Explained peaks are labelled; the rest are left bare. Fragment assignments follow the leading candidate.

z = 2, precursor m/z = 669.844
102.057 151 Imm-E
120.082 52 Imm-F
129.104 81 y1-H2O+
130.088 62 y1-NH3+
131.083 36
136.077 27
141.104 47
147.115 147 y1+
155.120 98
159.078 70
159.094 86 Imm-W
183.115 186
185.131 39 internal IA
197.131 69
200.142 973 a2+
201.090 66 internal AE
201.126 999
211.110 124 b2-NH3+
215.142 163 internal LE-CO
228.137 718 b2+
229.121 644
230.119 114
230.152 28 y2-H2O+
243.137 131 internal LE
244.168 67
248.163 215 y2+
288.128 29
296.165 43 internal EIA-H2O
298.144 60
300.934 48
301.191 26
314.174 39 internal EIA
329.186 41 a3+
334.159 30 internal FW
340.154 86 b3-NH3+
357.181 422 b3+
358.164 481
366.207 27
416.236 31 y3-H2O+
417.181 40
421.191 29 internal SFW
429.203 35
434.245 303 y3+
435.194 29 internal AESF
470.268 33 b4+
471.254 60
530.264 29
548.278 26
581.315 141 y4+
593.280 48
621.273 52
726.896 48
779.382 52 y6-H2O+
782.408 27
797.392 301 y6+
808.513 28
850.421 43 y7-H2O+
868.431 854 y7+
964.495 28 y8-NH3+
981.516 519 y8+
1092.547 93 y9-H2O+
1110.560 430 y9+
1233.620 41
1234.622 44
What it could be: {"NLEIAESFWTK with an M+1 precursor": 0.50, "N(deam)LEIAESFWTK": 0.40}
Protein: Lactoylglutathione lyase related lyase (C122C_0951, A0A9Q3SY66) | Location: 19-29 | Precursor neutral mass: 1337.673 Da (M+1 peak)

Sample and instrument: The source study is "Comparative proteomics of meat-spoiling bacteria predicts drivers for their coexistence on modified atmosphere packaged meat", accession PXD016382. Proteins were proteolysed with trypsin. Fragmentation by HCD; spectra measured on Q Exactive HF-X.